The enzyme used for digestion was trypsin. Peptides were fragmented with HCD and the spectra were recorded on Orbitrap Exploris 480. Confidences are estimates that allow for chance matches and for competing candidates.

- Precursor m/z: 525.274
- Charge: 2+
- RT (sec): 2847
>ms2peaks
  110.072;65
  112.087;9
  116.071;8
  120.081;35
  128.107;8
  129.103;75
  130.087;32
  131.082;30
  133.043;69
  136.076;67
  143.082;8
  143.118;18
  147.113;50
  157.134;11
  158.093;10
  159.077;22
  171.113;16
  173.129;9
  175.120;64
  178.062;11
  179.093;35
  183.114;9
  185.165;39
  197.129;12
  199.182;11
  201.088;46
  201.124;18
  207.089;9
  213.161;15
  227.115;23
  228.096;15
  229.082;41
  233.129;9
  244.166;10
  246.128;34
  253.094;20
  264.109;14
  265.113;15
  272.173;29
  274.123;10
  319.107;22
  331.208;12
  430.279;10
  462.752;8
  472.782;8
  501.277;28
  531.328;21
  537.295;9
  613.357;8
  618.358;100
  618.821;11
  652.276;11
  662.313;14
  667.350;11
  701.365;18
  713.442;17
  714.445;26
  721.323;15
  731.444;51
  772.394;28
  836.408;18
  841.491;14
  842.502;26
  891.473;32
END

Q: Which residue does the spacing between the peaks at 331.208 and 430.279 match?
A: The distance between the peaks is 99.071, which fits the residue mass of valine (V), 99.068.

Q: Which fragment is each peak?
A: 175.120 is y(1); 331.208 is y(3); 430.279 is y(4); 531.328 is y(5); 618.358 is y(6); 731.444 is y(7); 891.473 is y(8); 159.077 is b(2); 319.107 is b(3); 158.093 is y(1)-NH3; 131.082 is a(2); 112.087 is R-NH3 immonium; 133.043 is C(cam) immonium

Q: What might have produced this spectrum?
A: SAC[+57.0215]LSTVGVR - 99%